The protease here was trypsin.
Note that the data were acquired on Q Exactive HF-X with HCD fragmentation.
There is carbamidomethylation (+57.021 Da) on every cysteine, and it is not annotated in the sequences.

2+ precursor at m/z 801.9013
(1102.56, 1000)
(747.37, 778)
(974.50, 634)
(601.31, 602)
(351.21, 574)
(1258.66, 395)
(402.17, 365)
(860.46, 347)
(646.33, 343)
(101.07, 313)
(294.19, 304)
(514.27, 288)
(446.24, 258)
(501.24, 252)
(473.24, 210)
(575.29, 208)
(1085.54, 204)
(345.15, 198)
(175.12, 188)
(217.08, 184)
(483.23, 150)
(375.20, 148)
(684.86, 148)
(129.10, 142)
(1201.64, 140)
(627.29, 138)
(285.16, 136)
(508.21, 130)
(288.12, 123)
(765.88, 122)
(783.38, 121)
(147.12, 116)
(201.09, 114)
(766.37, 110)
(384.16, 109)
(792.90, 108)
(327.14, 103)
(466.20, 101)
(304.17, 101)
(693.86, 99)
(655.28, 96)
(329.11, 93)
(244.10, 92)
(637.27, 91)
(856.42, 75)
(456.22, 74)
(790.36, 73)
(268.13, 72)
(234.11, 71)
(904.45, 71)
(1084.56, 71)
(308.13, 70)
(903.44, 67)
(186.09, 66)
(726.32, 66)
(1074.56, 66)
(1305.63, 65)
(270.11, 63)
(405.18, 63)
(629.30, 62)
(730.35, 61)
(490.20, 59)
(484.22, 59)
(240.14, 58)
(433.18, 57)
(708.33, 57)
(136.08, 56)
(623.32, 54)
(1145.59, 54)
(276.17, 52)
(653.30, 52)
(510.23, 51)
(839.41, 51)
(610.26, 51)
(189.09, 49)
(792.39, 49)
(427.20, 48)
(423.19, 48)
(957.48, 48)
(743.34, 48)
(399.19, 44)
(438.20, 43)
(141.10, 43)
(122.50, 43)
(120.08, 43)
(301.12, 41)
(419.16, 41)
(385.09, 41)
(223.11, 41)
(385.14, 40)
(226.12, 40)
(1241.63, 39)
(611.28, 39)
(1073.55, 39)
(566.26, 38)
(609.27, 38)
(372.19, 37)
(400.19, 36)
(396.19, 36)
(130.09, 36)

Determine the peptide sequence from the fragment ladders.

The precursor appears at m/z 801.9013 with charge 2+; its neutral mass is 1601.788 Da.

For the y series, read from the C-terminus and start from water plus a proton (19.018):
y1 175.12: +156.10 = R
y2 304.17: +129.05 = E
y3 375.20: +71.03 = A
y4 446.24: +71.04 = A
y5 575.29: +129.05 = E
y6 646.33: +71.04 = A
y7 747.37: +101.04 = T
y8 860.46: +113.09 = L/I
y9 974.50: +114.04 = N
y10 1102.56: +128.06 = Q
y11 1201.64: +99.08 = V
y12 1258.66: +57.02 = G
What is left from the last y ion to MH+: 344.14 = an unassigned stretch

b series read N-terminus first; origin at a proton (1.007):
b2 217.08: +216.07 = a mass that would fit D + T, or E + S
b3 345.15: +128.07 = Q
b4 402.17: +57.02 = G
b5 501.24: +99.07 = V
b6 629.30: +128.06 = Q
b7 743.34: +114.04 = N
b8 856.42: +113.08 = L/I
b9 957.48: +101.06 = T

From these steps alone: <216.07>QGVQNLTAEAAER. Read L as L or I.

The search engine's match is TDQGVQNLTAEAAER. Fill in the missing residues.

TD accounts for the 216.07 gap (calc. 216.075).
Its calculated mass is 1601.765 Da, and the precursor gives 1601.788.

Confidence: 99%
Fragment matches: 101.07: imm(Q) | 175.12: y1 | 186.09: int. QG | 189.09: a2 | 201.09: int. AE | 217.08: b2 | 244.10: int. DQ | 285.16: int. QGV | 301.12: int. DQG | 304.17: y2 | 327.14: b3-H2O | 345.15: b3 | 375.20: y3 | 384.16: b4-H2O | 385.14: b4-NH3 | 400.19: int. DQGV | 402.17: b4 | 446.24: y4 | 473.24: a5 | 483.23: b5-H2O | 484.22: b5-NH3 | 501.24: b5 | 575.29: y5 | 629.30: b6 | 646.33: y6 | 684.86: y13-H2O^2 | 693.86: y13^2 | 726.32: b7-NH3 | 730.35: y7-NH3 | 743.34: b7 | 747.37: y7 | 792.90: prec-H2O^2 | 839.41: b8-NH3 | 856.42: b8 | 860.46: y8 | 957.48: b9 | 974.50: y9 | 1084.56: y10-H2O | 1085.54: y10-NH3 | 1102.56: y10 | 1201.64: y11 | 1241.63: y12-NH3 | 1258.66: y12